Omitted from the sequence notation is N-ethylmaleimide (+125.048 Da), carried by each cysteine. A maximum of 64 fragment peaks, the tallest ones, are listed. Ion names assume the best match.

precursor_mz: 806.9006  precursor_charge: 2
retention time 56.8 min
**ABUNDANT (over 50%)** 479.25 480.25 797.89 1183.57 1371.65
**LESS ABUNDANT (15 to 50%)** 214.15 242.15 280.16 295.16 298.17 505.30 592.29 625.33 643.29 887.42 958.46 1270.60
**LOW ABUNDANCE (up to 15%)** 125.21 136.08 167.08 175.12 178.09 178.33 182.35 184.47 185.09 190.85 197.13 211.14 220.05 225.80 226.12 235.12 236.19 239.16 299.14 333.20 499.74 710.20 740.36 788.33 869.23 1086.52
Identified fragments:
175.12: y1 +R
625.33: y5
740.36: y6 +D
887.42: y7 +F
958.46: y8 +A
1086.52: y9 +Q
1183.57: y10 +P
592.29: y10 2+
1270.60: y11 +S
1371.65: y12 +T
242.15: b2 +QL
214.15: a2
797.89: p-H2O 2+
167.08: internal SP-H2O
185.09: internal SP
226.12: internal PQ
136.08: Y immonium
Possible peptides:
1) QLTSPQAFDTYVSR - 99%
Elemental formula: C71H109N19O24
Mass error: -1.6 ppm
Bonds covered: 9 of 13
Peptide ends: one end was not made by the enzyme

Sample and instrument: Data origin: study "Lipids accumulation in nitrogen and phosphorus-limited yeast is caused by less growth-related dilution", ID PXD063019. Species listed for the study: Yarrowia lipolytica and Rhodotorula toruloides. The sample: strain: IFO0880; material: cells; method: label-free data-dependent acquisition, Orbitrap Fusion Lumos. Digestion was done with trypsin. Frag. method: HCD.